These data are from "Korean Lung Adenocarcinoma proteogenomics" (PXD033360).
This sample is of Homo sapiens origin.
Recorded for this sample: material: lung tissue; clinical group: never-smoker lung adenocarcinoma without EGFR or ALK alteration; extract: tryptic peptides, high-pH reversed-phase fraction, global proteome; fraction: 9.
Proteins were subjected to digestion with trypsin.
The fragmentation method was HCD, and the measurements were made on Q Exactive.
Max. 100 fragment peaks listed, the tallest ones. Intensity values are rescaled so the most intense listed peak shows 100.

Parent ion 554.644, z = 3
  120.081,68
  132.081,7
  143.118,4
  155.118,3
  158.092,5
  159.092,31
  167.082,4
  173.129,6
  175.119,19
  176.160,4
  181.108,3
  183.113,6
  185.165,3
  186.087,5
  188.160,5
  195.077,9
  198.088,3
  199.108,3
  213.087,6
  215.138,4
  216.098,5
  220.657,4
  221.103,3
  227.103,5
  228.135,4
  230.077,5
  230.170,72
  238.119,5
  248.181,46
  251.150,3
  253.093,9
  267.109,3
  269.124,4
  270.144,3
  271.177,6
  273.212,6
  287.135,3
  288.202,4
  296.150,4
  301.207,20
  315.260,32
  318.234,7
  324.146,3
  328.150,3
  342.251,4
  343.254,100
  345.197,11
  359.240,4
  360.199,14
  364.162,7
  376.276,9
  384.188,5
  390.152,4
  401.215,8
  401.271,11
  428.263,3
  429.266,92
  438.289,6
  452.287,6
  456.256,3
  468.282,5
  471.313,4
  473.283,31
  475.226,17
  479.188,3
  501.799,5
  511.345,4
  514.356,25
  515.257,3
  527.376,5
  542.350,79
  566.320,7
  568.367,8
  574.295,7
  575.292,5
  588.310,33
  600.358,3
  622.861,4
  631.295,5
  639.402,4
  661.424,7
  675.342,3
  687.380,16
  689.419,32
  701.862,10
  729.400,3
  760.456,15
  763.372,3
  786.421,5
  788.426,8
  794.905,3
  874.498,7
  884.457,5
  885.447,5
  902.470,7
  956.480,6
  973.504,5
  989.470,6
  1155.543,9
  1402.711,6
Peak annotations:
- 288.202: y2 +RI
- 359.240: y3 +A
- 473.283: y4 +N
- 588.310: y5 +D
- 687.380: y6 +V
- 788.426: y7 +T
- 902.470: y8 +N
- 973.504: y9 +A
- 301.207: b1 +[+229.1629]-A
- 429.266: b2 +Q
- 542.350: b3 +I
- 689.419: b4 +F
- 760.456: b5 +A
- 874.498: b6 +N
- 271.177: y2-NH3
- 456.256: y4-NH3
- 884.457: y8-H2O
- 885.447: y8-NH3
- 956.480: y9-NH3
- 273.212: a1
- 401.271: a2
- 514.356: a3
- 661.424: a4
- 158.092: AN-CO internal
- 186.087: AN internal
- 198.088: NT-H2O internal
- 216.098: NT internal
- 230.077: DN internal
- 269.124: ANT-H2O internal
- 287.135: ANT internal
- 120.081: imm(F)
- 230.170: intact tag
Likeliest peptide: [+229.1629]-AQIFANTVDNARI
Certainty: very high
Lower-ranked matches: none
Molecular formula: C70[13C]4H121N20[15N]O22
Explained intensity: 51%
Bond coverage: 11 of 12
Species: Homo sapiens
Observed mass: 1660.910 Da
Residues whose order the peaks leave open: R12-I13